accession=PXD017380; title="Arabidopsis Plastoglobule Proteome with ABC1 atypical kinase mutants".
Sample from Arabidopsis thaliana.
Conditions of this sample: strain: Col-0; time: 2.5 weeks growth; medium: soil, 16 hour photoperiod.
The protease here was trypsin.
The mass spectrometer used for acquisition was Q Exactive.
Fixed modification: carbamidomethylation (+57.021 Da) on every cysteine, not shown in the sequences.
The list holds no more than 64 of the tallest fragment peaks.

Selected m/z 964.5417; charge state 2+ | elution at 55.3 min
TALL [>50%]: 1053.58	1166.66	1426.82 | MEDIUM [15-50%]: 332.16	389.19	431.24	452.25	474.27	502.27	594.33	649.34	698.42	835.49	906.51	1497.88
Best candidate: LAM[+15.9949]VAFLIFALQAAFTGK
Certainty: secure
Lower-ranked matches: nothing close
Modifications: oxidation on M3; Elemental formula: C93H146N20O22S; Calculated monoisotopic mass: 1927.0641 Da; Mass error: +2.4 ppm; Intensity explained: 86%; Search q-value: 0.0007; Observed mass: 1927.069 Da; Order not shown by the fragments: L1-M3, A10-Q12, F15-K18
Ion assignments: b3 (332.16), b4 (431.24), y4 (452.25), b5 (502.27), y6 (594.33), b6 (649.34), y9 (906.51), y10 (1053.58), y11 (1166.66), y13 (1426.82), y14 (1497.88)